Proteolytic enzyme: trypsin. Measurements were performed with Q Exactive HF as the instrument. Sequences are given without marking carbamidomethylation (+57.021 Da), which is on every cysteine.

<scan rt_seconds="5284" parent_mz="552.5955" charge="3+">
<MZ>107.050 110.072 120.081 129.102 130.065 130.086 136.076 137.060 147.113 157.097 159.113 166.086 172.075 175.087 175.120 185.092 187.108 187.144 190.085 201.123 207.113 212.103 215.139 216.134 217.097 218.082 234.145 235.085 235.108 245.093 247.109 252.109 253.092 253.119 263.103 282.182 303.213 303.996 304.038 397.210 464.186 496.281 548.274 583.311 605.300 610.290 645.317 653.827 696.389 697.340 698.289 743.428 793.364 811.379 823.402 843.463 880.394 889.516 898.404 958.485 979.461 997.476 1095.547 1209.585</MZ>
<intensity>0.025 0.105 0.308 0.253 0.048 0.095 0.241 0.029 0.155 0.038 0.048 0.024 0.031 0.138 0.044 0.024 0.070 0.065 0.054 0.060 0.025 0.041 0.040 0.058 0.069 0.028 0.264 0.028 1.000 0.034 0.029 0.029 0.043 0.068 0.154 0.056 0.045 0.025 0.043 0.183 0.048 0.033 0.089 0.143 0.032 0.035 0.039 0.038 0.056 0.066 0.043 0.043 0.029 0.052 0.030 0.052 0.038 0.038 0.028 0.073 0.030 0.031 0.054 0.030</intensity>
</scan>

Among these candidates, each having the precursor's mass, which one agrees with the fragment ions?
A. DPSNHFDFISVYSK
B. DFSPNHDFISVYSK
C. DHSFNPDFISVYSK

Selected: B, DFSPNHDFISVYSK. Totals of matched b and y ions: 9 for A, 16 for B and 10 for C.

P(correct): 99%
Marked peaks: 235.108: a(2) | 120.081: imm(F) | 234.145: y(2) | 129.102: y(1)-H2O | 136.076: imm(Y) | 397.210: y(3) | 147.113: y(1) | 263.103: b(2) | 583.311: y(5) | 110.072: imm(H) | 130.086: y(1)-NH3 | 548.274: y(9)(2+) | 958.485: y(8) | 187.108: internal SV | 697.340: y(12)(2+) | 201.123: internal IS | 216.134: y(2)-H2O | 696.389: y(6) | 1095.547: y(9) | 843.463: y(7) | 159.113: internal SV-CO | 464.186: internal PNHD | 698.289: b(6) | 253.092: internal HD | 212.103: internal PN | 645.317: y(11)-NH3(2+) | 653.827: y(11)(2+) | 157.097: internal SP-CO | 245.093: b(2)-H2O | 496.281: y(4) | 605.300: y(10)(2+) | 1209.585: y(10) | 252.109: internal NH | 185.092: internal SP